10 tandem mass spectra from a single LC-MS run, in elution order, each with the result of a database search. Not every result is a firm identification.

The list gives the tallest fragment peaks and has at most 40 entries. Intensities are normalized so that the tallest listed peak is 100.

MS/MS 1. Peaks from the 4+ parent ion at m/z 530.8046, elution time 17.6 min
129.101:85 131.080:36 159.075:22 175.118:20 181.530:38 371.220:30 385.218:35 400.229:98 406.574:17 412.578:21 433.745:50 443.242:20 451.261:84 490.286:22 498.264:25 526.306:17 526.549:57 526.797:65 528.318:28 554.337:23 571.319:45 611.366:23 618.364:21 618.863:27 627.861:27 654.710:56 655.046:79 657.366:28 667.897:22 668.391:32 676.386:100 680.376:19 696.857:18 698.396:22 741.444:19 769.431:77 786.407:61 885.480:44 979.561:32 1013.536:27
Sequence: SAKRPSAAPIKQVEEKPQR
Match probability: 0.99
Theoretical neutral mass: 2119.1862 Da
Error: +1.5 ppm
Labelled peaks:
- y1 +R, 175.12
- y3 +PQ, 400.23
- y4 +K, 528.32
- y5 +E, 657.37
- y6 +E, 786.41
- y7 +V, 885.48
- y7++, 443.24
- y8 +Q, 1013.54
- y9++ +K, 571.32
- y10++ +I, 627.86
- y11++ +P, 676.39
- y11+++, 451.26
- y17+++, 654.71
- b2 +SA, 159.08
- b7, 698.40
- b8 +A, 769.43
- b8++, 385.22
- b9++ +P, 433.75
- b10 +I, 979.56
- b10++, 490.29
- b11++ +K, 554.34
- b12++ +Q, 618.36
- b12+++, 412.58
- b13++ +V, 667.90
- y8-H2O++, 498.26
- b7-H2O, 680.38
- a2, 131.08
- precursor-H2O++++, 526.31
- precursor-NH3++++, 526.55
- precursor-NH3++++ M+1, 526.80
- b12++ M+1, 618.86
- y17+++ M+1, 655.05

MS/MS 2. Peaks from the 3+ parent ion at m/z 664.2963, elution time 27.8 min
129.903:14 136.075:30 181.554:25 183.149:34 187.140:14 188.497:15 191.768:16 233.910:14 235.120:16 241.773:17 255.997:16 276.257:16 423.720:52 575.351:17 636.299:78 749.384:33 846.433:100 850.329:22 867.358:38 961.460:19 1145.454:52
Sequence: PHNASSADSYDPISTDASR
Match probability: 0.90
Theoretical neutral mass: 1989.8664 Da
Error: +0.3 ppm
Labelled peaks:
- y6, 636.30
- y7 +I, 749.38
- y8 +P, 846.43
- y8++, 423.72
- y9 +D, 961.46
- b2 +PH, 235.12
- b9, 867.36
- b11 +YD, 1145.45
- b9-NH3, 850.33
- imm(Y), 136.08

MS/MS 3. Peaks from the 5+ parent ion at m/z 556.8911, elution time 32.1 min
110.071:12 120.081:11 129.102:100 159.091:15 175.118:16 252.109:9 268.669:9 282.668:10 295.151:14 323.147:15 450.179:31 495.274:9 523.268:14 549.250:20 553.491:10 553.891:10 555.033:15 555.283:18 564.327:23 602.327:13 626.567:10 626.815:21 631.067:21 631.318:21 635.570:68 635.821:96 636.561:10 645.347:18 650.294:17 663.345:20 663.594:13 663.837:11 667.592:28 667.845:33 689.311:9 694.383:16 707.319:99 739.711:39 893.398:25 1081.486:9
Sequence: LKGGAHPGEGRVEVLKASTWGTVC[Carbamidomethyl]DR
Match probability: 0.90
Theoretical neutral mass: 2779.4188 Da
Error: +0.1 ppm
Labelled peaks:
- y1 +R, 175.12
- y3 +C[Carbamidomethyl]D, 450.18
- y4 +V, 549.25
- y5 +T, 650.29
- y6 +G, 707.32
- y7 +W, 893.40
- y9 +ST, 1081.49
- y17+++, 645.35
- y20+++ +PGE, 739.71
- b6, 564.33
- b6++, 282.67
- b14++, 694.38
- y6-H2O, 689.31
- precursor-NH3^5, 553.49
- internal-GGAH, 323.15
- imm(H), 110.07
- imm(W), 159.09

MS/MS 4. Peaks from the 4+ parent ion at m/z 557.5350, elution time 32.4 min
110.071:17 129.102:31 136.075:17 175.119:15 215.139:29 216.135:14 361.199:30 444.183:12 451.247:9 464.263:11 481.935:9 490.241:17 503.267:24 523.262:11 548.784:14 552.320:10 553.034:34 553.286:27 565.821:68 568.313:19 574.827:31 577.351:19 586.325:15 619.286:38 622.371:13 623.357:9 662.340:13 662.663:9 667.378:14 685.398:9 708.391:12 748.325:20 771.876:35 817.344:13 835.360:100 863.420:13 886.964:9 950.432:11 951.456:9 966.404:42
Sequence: ELSKQVPKTHLMSEEEWR
Match probability: 0.99
Theoretical neutral mass: 2226.1103 Da
Error: +0.3 ppm
Labelled peaks:
- y1 +R, 175.12
- y2 +W, 361.20
- y3 +E, 490.24
- y4 +E, 619.29
- y5 +E, 748.33
- y6 +S, 835.36
- y7 +M, 966.40
- y12++, 771.88
- y16+++, 662.34
- b5, 586.33
- b6 +V, 685.40
- b10++, 574.83
- y6-H2O, 817.34
- b5-H2O, 568.31
- b6-H2O, 667.38
- b10-H2O++, 565.82
- b11-H2O++, 622.37
- a2, 215.14
- precursor-H2O++++, 553.03
- precursor-NH3++++, 553.29
- internal-SK, 216.14
- internal-PKTH, 464.26
- internal-PKTHL, 577.35
- internal-PKTHLM, 708.39
- imm(H), 110.07

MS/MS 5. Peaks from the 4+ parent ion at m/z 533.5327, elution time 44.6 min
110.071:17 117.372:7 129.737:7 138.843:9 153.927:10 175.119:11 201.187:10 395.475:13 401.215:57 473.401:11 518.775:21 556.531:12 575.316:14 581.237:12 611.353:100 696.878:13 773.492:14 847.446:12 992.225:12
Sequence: HNAAMKALQALQNEPIPER
Match probability: 0.90
Theoretical neutral mass: 2130.1004 Da
Error: +0.6 ppm
Labelled peaks:
- y1 +R, 175.12
- y3 +PE, 401.22
- y5 +PI, 611.35
- b10++, 518.78
- b11++ +L, 575.32
- imm(H), 110.07

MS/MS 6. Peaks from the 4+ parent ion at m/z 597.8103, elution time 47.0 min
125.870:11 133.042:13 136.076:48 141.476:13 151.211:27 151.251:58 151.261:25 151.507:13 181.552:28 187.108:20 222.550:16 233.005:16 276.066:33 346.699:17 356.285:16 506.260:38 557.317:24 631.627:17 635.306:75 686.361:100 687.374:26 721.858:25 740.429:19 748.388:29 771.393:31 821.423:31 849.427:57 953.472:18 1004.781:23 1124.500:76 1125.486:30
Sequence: SSTPRESPC[Carbamidomethyl]GKIAVAVLEETTR
Match probability: 0.60
Other candidates: something else (prob. 0.40)
Labelled peaks:
- y4, 506.26
- y5 +E, 635.31
- y6 +L, 748.39
- b15++, 771.39
- imm(C(cam)), 133.04

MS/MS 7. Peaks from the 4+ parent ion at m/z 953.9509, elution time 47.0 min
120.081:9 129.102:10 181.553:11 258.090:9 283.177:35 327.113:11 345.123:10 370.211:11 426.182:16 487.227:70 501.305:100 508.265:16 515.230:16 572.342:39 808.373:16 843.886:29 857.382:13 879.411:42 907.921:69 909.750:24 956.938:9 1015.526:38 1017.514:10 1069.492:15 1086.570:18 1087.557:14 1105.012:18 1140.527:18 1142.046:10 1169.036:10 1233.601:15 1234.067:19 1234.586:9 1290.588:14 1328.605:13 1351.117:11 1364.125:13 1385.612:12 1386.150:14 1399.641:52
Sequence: SRQDPGTDRTEDSGLAAGPPEAAGENFAPC[Carbamidomethyl]SVAPGKSL
Match probability: 0.90
Theoretical neutral mass: 3811.7708 Da
Error: +1.0 ppm
Labelled peaks:
- y5, 501.31
- y6 +A, 572.34
- y10, 1015.53
- y10++, 508.27
- y11 +A, 1086.57
- b4, 487.23
- b8, 857.38
- b15++, 808.37
- b16++ +A, 843.89
- b17++ +A, 879.41
- b18++ +G, 907.92
- b21++ +PPE, 1069.49
- b22++ +A, 1105.01
- b23++ +A, 1140.53
- b24++ +G, 1169.04
- b26++ +EN, 1290.59
- b27++ +F, 1364.13
- b27+++, 909.75
- b28++ +A, 1399.64
- internal-PC[Carbamidomethyl], 258.09
- internal-PGK, 283.18
- internal-PC[Carbamidomethyl]S-H2O, 327.11
- internal-PC[Carbamidomethyl]S, 345.12
- internal-PGKS, 370.21
- internal-PC[Carbamidomethyl]SVA, 515.23
- imm(F), 120.08

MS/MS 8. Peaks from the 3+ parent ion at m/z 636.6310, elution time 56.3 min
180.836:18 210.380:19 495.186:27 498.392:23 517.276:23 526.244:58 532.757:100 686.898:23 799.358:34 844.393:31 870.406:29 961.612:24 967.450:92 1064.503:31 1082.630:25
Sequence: GPAPEFSASPPAC[Carbamidomethyl]LYMGR
Match probability: 0.90
Theoretical neutral mass: 1906.8706 Da
Error: +0.3 ppm
Labelled peaks:
- y4, 526.24
- y6 +C[Carbamidomethyl]L, 799.36
- y7 +A, 870.41
- y8 +P, 967.45
- y9 +P, 1064.50
- y9++, 532.76
- b9, 844.39

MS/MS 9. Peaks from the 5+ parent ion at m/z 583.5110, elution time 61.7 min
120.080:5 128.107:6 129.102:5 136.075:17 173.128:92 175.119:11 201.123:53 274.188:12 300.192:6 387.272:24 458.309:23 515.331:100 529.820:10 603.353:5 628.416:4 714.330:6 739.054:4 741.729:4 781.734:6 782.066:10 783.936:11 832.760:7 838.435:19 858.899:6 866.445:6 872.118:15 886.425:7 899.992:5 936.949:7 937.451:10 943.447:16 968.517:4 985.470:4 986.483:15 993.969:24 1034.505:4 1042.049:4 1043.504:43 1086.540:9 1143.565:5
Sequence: TVVTGIEMFHKSLERAEAGDNLGALVR
Match probability: 0.99
Theoretical neutral mass: 2912.5178 Da
Error: +0.3 ppm
Labelled peaks:
- y1 +R, 175.12
- y2 +V, 274.19
- y3 +L, 387.27
- y4 +A, 458.31
- y5 +G, 515.33
- y6 +L, 628.42
- y17++, 899.99
- y18++ +H, 968.52
- y19++ +F, 1042.05
- y21+++ +EM, 781.73
- y23+++ +GI, 838.44
- y24+++ +T, 872.12
- b2 +TV, 201.12
- b3 +V, 300.19
- b20++, 1086.54
- b21++ +N, 1143.57
- a2, 173.13
- imm(F), 120.08
- y21+++ M+1, 782.07

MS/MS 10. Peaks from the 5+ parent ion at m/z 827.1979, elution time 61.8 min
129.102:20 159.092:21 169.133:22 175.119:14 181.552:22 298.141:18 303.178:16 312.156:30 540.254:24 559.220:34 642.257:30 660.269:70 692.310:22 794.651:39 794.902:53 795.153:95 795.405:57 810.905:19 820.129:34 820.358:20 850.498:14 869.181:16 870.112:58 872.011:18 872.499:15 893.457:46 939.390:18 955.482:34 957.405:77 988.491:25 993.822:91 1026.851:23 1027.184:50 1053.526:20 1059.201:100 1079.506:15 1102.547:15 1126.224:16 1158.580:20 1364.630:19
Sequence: TPC[Carbamidomethyl]AETPAEPVDWAFAQRELLEKQGIDMKQEMEQR
Match probability: 0.90
Theoretical neutral mass: 4130.9500 Da
Error: +0.8 ppm
Labelled peaks:
- y1 +R, 175.12
- y2 +Q, 303.18
- y5 +EME, 692.31
- y6 +Q, 820.36
- y8 +MK, 1079.51
- y8++, 540.25
- y11 +GID, 1364.63
- y13++ +KQ, 810.91
- y16++ +LLE, 988.49
- y22+++, 893.46
- y23+++ +W, 955.48
- y24+++ +D, 993.82
- y25+++ +V, 1026.85
- y26+++ +P, 1059.20
- b5, 559.22
- b6 +T, 660.27
- b9 +PAE, 957.41
- b6-H2O, 642.26
- b9-H2O, 939.39
- internal-PAE, 298.14
- internal-PVD, 312.16
- imm(W), 159.09
- y25+++ M+1, 1027.18

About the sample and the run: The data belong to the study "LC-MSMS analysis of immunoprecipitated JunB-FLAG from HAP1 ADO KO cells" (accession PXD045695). Organism: Homo sapiens. Recorded for this sample: strain: HAP1; material: cells; genotype: ADO knockout, transfected with JUNB-FLAG plasmid; health: chronic myelogenous leukemia derived cell line; treatment: non-targeting control siRNA; dose: 25 nM siRNA; medium: IMDM; extract: JUNB-FLAG immunoprecipitation (Flag-Trap), Arg-C digest. Instrument: Orbitrap Eclipse, HCD.